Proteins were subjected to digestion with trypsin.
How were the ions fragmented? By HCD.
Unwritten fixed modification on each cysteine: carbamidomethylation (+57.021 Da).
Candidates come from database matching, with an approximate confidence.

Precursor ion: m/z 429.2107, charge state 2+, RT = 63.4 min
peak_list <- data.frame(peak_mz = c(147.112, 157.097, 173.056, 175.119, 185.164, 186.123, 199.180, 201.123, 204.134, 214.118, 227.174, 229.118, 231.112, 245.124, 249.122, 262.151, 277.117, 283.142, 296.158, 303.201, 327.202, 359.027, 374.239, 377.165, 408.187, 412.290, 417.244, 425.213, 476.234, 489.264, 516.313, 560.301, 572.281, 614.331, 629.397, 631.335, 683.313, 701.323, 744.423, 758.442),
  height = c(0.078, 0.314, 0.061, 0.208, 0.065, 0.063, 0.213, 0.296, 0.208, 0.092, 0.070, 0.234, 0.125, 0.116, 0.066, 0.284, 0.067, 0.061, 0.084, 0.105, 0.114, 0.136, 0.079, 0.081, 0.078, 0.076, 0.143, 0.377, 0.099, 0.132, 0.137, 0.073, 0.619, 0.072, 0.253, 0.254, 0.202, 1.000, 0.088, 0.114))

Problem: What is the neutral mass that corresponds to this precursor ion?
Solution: From (m/z − 1.00728) × 2 we get 856.407 Da.

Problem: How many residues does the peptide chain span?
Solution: Residue count: 7.

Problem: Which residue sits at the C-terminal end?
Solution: Arginine (R).

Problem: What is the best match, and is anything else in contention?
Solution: GVEFYSR (confident, 99%)

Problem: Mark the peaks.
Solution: y1 +R at 175.12, y2 +S at 262.15, y3 +Y at 425.21, y4 +F at 572.28, y5 +E at 701.32, b2 +GV at 157.10, y2-NH3 at 245.12, y3-NH3 at 408.19, EF-CO internal at 249.12, EF internal at 277.12
Probable second peptide in the scan: VEIVNVGK/2 at m/z 429.26, with y1 at 147.11, y2 at 204.13, b2 at 229.12, y3 at 303.20, y4 at 417.24, y5 at 516.31, y6 at 629.40, y7 at 758.44